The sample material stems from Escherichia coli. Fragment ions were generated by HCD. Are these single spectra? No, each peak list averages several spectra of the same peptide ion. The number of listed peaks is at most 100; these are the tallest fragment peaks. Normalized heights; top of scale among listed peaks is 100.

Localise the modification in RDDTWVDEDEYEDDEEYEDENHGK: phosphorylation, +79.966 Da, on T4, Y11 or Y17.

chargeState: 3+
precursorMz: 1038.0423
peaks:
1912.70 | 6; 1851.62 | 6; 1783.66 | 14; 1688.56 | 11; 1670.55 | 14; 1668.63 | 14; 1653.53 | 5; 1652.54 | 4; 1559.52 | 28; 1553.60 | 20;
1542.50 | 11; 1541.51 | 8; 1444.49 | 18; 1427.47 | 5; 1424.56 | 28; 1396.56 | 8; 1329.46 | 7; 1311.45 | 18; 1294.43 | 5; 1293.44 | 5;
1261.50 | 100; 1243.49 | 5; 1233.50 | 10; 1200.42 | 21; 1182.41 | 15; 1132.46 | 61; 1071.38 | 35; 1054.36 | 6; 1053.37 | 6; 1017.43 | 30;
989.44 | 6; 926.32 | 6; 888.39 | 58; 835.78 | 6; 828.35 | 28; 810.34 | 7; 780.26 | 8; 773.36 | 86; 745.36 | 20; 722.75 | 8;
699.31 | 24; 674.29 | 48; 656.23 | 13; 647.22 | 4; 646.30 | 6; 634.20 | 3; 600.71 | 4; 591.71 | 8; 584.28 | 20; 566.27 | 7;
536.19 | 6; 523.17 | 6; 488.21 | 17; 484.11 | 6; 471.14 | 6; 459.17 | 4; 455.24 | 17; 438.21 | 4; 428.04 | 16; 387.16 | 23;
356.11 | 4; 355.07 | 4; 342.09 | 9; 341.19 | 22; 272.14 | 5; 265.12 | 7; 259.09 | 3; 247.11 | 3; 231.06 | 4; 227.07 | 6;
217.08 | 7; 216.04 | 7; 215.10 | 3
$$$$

The residue carrying it is Y17: RDDTWVDEDEYEDDEEY[+79.9663]EDENHGK. Supporting ion data: y8 at 1071.38, b11 at 1424.56 and y12 at 1559.52. Fit: Y17, not Y11. For b6 at 773.36, b9 at 1132.46 and b10 at 1261.50, Y17 gives a match and placement on T4 gives none.

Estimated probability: 0.99
Fragment ions: 1261.50 (b10); 773.36 (b6); 1132.46 (b9); 888.39 (b7); 674.29 (b5); 1071.38 (y8); 1017.43 (b8); 1424.56 (b11); 828.35 (y7); 1559.52 (y12); 699.31 (y6); 387.16 (b3); 341.19 (y3); 1200.42 (y9); 584.28 (y5); 745.36 (a6); 1553.60 (b12); 1311.45 (y10-H2O); 1444.49 (y11); 455.24 (y4); 488.21 (b4); 1182.41 (y9-H2O); 1668.63 (b13); 1783.66 (b14); 1670.55 (y13-H2O); 656.23 (y10-H2O²⁺); 1542.50 (y12-NH3); 1688.56 (y13); 1233.50 (a10); 1541.51 (y12-H2O); 722.75 (y11²⁺); 780.26 (y12²⁺); 591.71 (y9-H2O²⁺); 1396.56 (a11); 810.34 (y7-H2O); 216.04 (imm. Y(ph)); 1329.46 (y10); 566.27 (y5-H2O); 217.08 (int. DT); 1053.37 (y8-H2O); 989.44 (a8); 646.30 (a5); 523.17 (int. YEDD); 835.78 (y13-H2O²⁺); 1054.36 (y8-NH3); 536.19 (y8²⁺); 926.32 (y14²⁺); 1912.70 (b15); 1851.62 (y14); 1427.47 (y11-NH3); 272.14 (b2); 1243.49 (b10-H2O); 600.71 (y9²⁺); 231.06 (int. DD); 438.21 (y4-NH3); 459.17 (int. VDED); 215.10 (int. VD); 259.09 (int. EE)